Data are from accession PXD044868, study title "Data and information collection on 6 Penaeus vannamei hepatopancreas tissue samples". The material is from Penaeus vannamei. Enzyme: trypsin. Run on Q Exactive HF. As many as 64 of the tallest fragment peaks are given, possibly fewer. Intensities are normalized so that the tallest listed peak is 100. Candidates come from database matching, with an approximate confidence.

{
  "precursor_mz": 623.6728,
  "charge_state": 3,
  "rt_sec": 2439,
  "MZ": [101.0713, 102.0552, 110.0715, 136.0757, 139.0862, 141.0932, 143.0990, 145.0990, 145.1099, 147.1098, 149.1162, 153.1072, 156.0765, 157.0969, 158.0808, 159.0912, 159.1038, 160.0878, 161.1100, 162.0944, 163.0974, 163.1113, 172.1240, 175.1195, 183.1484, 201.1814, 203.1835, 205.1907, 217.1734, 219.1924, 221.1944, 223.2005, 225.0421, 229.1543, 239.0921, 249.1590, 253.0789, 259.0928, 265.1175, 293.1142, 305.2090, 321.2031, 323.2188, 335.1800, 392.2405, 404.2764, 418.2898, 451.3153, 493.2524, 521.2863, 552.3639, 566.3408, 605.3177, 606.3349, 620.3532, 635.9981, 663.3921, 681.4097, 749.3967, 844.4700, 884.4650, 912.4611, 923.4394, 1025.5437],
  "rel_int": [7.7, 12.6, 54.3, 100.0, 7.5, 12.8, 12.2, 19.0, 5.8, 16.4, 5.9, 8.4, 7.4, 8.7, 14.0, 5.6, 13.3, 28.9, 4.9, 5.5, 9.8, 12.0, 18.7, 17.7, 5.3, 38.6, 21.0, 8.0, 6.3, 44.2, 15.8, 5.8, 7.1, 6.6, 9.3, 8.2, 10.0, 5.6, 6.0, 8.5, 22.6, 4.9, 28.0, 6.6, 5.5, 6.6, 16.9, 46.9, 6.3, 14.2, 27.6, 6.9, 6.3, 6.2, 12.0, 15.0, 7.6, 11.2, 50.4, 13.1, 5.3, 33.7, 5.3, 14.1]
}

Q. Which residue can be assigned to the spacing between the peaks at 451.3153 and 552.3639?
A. Gap: 101.0486 | Match: threonine (T) | Residue mass: 101.0477

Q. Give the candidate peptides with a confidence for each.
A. (itraq8)-SEVEYLYETK(itraq8), probability 99%

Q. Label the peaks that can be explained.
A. y1 = 451.3153 | y2 = 552.3639 | y3 = 681.4097 | y4 = 844.4700 | b1 = 392.2405 | b2 = 521.2863 | b3 = 620.3532 | b4 = 749.3967 | b5 = 912.4611 | b6 = 1025.5437 | y3-H2O = 663.3921 | a5 = 884.4650 | Imm-E = 102.0552 | Imm-Y = 136.0757

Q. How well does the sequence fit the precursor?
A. The computed m/z is 623.6749; the error is therefore -3.4 ppm.

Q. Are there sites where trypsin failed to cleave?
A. None.